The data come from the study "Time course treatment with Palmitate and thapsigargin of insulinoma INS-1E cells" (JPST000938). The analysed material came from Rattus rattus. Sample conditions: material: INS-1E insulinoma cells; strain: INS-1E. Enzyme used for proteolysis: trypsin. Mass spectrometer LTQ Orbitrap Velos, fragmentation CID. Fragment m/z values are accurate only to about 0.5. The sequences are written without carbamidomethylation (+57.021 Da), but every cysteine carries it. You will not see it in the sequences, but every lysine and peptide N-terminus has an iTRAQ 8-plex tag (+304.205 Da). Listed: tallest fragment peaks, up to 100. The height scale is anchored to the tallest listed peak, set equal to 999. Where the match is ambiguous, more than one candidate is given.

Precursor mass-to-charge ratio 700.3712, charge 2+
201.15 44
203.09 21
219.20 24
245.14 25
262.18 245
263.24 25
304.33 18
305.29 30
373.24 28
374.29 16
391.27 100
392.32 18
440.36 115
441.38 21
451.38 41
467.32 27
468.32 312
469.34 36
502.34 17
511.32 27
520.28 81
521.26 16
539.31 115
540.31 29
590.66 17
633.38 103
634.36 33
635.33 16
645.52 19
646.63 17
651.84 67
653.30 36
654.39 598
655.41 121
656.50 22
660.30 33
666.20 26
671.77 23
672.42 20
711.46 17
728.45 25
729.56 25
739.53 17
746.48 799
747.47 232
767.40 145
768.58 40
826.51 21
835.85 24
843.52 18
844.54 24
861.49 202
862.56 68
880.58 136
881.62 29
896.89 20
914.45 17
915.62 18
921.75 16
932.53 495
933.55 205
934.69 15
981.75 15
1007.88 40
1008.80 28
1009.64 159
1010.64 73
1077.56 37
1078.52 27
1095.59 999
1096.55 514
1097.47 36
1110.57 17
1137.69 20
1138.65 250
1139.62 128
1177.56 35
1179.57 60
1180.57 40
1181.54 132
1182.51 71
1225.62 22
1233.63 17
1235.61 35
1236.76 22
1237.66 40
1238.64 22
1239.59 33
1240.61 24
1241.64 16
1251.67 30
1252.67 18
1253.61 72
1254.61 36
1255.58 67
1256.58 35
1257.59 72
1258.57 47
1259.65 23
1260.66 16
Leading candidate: YADLLEESR (0.99)
Monoisotopic mass: 1398.7298 Da; Backbone bonds with an ion: 8 of 8; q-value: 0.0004; Protein: Taxilin gamma (Txlng, A0A0G2QC39); Position in protein: 166-174; Measured neutral mass: 1398.728 Da; Residues whose order the peaks leave open: none
Peak identities:
245.14  y2-NH3
262.18  y2
373.24  y3-H2O
391.27  y3
392.32  y3 13C
440.36  a1
468.32  b1
469.34  b1 13C
511.32  a2
520.28  y4
539.31  b2
540.31  b2 13C
633.38  y5
634.36  y5 13C
654.39  b3
655.41  b3 13C
728.45  y6-H2O
746.48  y6
747.47  y6 13C
767.40  b4
768.58  b4 13C
844.54  y7-NH3
861.49  y7
880.58  b5
881.62  b5 13C
932.53  y8
933.55  y8 13C
1009.64  b6
1010.64  b6 13C
1138.65  b7
1139.62  b7 13C
1225.62  b8